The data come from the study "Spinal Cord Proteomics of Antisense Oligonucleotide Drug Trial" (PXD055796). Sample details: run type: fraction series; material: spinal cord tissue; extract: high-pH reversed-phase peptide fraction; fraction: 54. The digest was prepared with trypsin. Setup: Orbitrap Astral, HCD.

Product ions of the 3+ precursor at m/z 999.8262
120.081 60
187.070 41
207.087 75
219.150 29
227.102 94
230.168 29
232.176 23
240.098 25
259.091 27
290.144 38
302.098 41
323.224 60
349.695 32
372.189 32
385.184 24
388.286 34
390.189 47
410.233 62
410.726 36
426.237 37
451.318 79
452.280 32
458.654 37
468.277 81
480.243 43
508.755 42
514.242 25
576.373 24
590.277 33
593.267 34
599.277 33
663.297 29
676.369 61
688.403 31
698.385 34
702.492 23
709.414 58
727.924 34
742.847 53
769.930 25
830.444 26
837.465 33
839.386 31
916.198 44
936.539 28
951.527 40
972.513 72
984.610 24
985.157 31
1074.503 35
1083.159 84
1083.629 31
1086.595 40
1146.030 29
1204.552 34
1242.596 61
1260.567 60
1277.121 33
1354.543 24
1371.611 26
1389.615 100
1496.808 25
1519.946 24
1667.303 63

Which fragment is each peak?
120.081 imm. F; 302.098 internal DEG; 410.233 y4-H2O++; 410.726 y4-NH3++; 451.318 y1; 468.277 b1; 688.403 a3; 698.385 b3-H2O; 709.414 y3; 830.444 b4; 837.465 y4; 936.539 y5; 1074.503 b6; 1260.567 b8; 1371.611 b9-H2O; 1389.615 b9

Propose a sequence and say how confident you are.
[TMTpro]-YTFNEDEGELPEWFVQEEK[TMTpro] (0.99)

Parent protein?
pre-rRNA 2'-O-ribose RNA methyltransferase FTSJ3 (FTSJ3, Q8IY81), residues 692 to 710.

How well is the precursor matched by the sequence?
The theoretical value, m/z 999.8265, yields a relative error of -0.3 ppm.

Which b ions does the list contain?
b1, b4, b6, b8 and b9.

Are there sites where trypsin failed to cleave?
No, none.